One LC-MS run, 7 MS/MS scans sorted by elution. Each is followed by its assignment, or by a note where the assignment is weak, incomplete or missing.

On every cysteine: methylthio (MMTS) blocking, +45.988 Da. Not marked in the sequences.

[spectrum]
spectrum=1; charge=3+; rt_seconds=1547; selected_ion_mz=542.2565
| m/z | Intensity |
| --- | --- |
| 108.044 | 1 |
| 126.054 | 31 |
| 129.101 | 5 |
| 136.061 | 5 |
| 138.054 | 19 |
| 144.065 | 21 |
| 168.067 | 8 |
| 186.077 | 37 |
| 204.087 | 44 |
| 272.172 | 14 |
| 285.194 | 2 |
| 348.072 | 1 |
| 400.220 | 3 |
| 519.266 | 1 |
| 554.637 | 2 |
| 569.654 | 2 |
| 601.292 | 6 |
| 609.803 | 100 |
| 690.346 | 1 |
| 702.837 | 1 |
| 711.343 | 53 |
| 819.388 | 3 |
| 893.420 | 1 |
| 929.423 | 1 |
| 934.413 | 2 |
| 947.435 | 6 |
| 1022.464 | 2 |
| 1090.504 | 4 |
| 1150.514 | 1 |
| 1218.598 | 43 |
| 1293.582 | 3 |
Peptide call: KGVDETTSEPR with O-linked sugar of composition HexNAc2 (+406.159 Da) (unlocalised) (90%)
Fragment matches:
- 609.803: Y0^2
- 711.343: Y1^2
- 204.087: oxonium HexNAc
- 1218.598: Y0
- 186.077: oxonium HexNAc-H2O
- 144.065: oxonium HexNAc fragment
- 138.054: oxonium HexNAc fragment
- 272.172: y2
- 168.067: oxonium HexNAc-2H2O
- 947.435: b9
- 1090.504: y10
- 400.220: b4
- 819.388: y7
- 934.413: y8
- 285.194: b3
- 690.346: y6
- 929.423: b9-18

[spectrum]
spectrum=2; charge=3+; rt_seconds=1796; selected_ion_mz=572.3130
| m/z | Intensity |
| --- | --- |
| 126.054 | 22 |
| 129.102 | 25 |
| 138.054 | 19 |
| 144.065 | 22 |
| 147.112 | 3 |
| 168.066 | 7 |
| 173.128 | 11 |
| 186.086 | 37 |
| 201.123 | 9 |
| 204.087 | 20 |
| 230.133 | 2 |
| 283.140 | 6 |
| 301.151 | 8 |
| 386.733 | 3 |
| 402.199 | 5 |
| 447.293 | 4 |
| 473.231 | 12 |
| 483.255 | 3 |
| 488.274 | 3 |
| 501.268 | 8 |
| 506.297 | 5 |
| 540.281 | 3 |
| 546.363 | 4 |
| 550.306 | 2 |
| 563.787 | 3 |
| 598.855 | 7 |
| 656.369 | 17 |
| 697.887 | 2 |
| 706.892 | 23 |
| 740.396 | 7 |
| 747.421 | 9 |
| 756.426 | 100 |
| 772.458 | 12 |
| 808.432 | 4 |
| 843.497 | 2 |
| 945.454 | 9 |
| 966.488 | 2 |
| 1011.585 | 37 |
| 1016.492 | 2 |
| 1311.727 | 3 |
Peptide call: VTDGKPAAPEVATKK with O-linked sugar of composition HexNAc1 (+203.079 Da); the site is not settled (90%)
Fragment matches:
- 756.426: Y0^2
- 1011.585: y10
- 129.102: y1-18
- 706.892: y14^2
- 144.065: oxonium HexNAc fragment
- 204.087: oxonium HexNAc
- 138.054: oxonium HexNAc fragment
- 656.369: y13^2
- 772.458: y7
- 173.128: a2
- 201.123: b2
- 301.151: int DGK
- 501.268: b5
- 168.066: oxonium HexNAc-2H2O
- 598.855: y12^2
- 740.396: b8
- 506.297: y10^2
- 402.199: int TDGK
- 447.293: y4
- 546.363: y5
- 147.112: y1
- 1311.727: y13
- 386.733: y7^2
- 483.255: b5-18
- 697.887: y14-18^2
- 843.497: y8
- 966.488: b10

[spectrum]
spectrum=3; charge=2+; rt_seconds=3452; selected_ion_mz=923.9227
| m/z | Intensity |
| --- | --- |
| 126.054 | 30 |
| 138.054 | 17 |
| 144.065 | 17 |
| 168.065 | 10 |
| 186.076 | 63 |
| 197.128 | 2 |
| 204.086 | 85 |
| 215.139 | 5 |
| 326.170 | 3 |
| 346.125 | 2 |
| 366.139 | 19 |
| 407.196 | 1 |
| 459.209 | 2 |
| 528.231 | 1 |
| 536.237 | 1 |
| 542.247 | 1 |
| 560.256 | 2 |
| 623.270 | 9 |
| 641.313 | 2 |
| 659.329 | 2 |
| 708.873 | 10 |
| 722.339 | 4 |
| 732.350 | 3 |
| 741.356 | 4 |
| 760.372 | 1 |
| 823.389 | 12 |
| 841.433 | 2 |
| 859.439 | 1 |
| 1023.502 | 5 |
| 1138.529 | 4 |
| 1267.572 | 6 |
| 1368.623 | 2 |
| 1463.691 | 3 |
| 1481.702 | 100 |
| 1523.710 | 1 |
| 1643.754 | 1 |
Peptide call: LTEDTVTVSEMEK, carrying O-linked sugar of composition HexNAc1Hex1 (+365.132 Da) at an undetermined site (90%)
Fragment matches:
- 1481.702: Y0
- 204.086: oxonium HexNAc
- 186.076: oxonium HexNAc-H2O
- 366.139: oxonium HexHexNAc
- 144.065: oxonium HexNAc fragment
- 138.054: oxonium HexNAc fragment
- 823.389: y7
- 168.065: oxonium HexNAc-2H2O
- 623.270: y5
- 1267.572: y11
- 215.139: b2
- 1023.502: y9
- 741.356: Y0^2
- 1138.529: y10
- 722.339: y6
- 326.170: b3-18
- 841.433: b8-18
- 197.128: b2-18
- 641.313: b6-18
- 459.209: b4
- 1368.623: y12
- 659.329: b6
- 346.125: int TED
- 560.256: b5
- 536.237: y4
- 859.439: b8
- 407.196: y3
- 542.247: b5-18
- 760.372: b7

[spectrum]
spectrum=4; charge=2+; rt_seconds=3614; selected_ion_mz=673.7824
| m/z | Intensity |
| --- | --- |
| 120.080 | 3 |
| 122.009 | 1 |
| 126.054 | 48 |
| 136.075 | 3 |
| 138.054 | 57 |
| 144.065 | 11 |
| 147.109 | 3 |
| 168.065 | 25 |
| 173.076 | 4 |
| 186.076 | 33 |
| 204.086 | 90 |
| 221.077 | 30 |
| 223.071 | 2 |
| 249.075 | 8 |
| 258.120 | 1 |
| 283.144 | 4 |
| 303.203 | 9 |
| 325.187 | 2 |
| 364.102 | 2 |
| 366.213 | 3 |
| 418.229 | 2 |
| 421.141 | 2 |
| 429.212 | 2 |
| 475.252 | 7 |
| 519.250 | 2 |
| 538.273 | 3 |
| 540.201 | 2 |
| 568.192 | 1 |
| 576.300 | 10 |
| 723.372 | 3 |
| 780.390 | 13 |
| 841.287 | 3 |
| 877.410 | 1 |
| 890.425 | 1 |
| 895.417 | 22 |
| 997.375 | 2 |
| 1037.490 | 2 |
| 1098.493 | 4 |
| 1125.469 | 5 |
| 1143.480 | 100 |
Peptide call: CVDGFT[Glycan:O-HexNAc1]GDGVK (90%)
Order not fixed by the main ion series: C1-V2, G9-V10
Fragment matches:
- 1143.480: Y0
- 204.086: oxonium HexNAc
- 138.054: oxonium HexNAc fragment
- 186.076: oxonium HexNAc-H2O
- 221.077: a2
- 168.065: oxonium HexNAc-2H2O
- 895.417: y9
- 780.390: y8
- 144.065: oxonium HexNAc fragment
- 576.300: y6
- 303.203: y3
- 249.075: b2
- 475.252: y5
- 120.080: imm F
- 841.287: b8
- 723.372: y7
- 418.229: y4
- 364.102: b3
- 997.375: b10
- 122.009: a1
- 568.192: b5
- 877.410: y9-18

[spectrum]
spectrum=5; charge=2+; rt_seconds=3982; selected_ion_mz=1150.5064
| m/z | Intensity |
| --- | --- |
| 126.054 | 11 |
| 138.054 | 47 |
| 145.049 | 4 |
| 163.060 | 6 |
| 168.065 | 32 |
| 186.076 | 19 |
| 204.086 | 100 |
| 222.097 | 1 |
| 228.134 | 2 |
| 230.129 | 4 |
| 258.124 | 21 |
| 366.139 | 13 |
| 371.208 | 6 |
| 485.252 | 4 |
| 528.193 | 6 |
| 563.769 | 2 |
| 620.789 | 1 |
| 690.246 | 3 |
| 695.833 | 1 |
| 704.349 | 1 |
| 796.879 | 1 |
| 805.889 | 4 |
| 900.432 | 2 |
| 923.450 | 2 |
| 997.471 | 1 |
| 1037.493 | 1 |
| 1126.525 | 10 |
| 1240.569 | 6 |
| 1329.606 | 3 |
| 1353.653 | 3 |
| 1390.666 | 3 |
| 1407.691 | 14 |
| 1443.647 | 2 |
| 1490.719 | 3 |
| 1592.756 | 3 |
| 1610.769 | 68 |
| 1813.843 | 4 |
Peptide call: AWINPETN[Glycan:HexNAc2Hex3]ATYK (90%)
Order not fixed by the main ion series: A1-W2, P5-A9, T10-K12
Fragment matches:
- 204.086: oxonium HexNAc
- 1610.769: Y1
- 138.054: oxonium HexNAc fragment
- 168.065: oxonium HexNAc-2H2O
- 258.124: b2
- 186.076: oxonium HexNAc-H2O
- 1407.691: Y0
- 366.139: oxonium HexHexNAc
- 528.193: oxonium Hex2HexNAc
- 371.208: b3
- 805.889: Y1^2
- 485.252: b4
- 1813.843: Y2
- 230.129: a2
- 923.450: y8
- 228.134: int IN
- 1037.493: y9
- 997.471: b9
- 704.349: Y0^2

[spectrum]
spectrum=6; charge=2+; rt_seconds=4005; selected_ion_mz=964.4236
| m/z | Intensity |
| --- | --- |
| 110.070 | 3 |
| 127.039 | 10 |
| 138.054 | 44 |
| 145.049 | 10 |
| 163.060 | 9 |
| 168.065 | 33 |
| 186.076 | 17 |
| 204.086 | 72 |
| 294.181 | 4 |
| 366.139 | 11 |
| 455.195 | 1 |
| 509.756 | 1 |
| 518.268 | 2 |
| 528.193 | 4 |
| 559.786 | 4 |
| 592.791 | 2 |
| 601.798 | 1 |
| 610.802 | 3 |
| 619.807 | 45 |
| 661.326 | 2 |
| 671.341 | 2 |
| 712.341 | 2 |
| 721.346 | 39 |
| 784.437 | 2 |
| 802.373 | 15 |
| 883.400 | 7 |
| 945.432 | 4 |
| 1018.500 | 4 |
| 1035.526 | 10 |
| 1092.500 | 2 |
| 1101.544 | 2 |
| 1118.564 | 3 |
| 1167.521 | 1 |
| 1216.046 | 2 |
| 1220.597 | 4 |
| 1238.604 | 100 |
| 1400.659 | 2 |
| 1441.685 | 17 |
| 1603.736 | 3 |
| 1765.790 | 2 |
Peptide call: HN[Glycan:HexNAc2Hex3]ITFEFK (90%)
Order not fixed by the main ion series: H1-N2, T4-E6, F7-K8
Fragment matches:
- 1238.604: Y1
- 204.086: oxonium HexNAc
- 619.807: Y1^2
- 138.054: oxonium HexNAc fragment
- 721.346: Y2^2
- 168.065: oxonium HexNAc-2H2O
- 186.076: oxonium HexNAc-H2O
- 1441.685: Y2
- 802.373: Y3^2
- 366.139: oxonium HexHexNAc
- 1035.526: Y0
- 883.400: Y4^2
- 294.181: y2
- 528.193: oxonium Hex2HexNAc
- 1603.736: Y3
- 110.070: imm H
- 518.268: Y0^2
- 671.341: y5
- 784.437: y6
- 1765.790: Y4

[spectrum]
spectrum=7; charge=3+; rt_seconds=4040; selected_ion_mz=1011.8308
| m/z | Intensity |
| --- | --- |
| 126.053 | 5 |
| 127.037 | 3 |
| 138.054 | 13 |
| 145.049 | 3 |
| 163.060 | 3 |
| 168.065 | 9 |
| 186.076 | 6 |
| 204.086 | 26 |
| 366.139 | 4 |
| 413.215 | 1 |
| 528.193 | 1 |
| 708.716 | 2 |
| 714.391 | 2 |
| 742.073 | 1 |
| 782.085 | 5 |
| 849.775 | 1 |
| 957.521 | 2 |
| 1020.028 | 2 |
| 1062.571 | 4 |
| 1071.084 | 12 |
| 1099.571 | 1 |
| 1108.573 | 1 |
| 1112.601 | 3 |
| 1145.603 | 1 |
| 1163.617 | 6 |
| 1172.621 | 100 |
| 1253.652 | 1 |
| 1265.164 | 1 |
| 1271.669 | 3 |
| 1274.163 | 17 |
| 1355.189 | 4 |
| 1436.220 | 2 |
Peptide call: no confident match

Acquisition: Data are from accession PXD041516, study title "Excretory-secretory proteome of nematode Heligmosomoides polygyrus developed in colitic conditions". Source species: Heligmosomoides polygyrus bakeri. The study compares the excretory-secretory proteins of Heligmosomoides polygyrus bakeri fourth-stage larvae, males and females, that developed in mice with dextran sulphate sodium-induced colitis or in untreated control mice. Larvae were collected six days after infection, cultured by sex, and their secreted proteins identified by LC-MS/MS. The sample: material: excretory-secretory products; time: L4 stage (6 days post infection). For digestion, trypsin was used. Source instrument: LTQ Orbitrap Elite.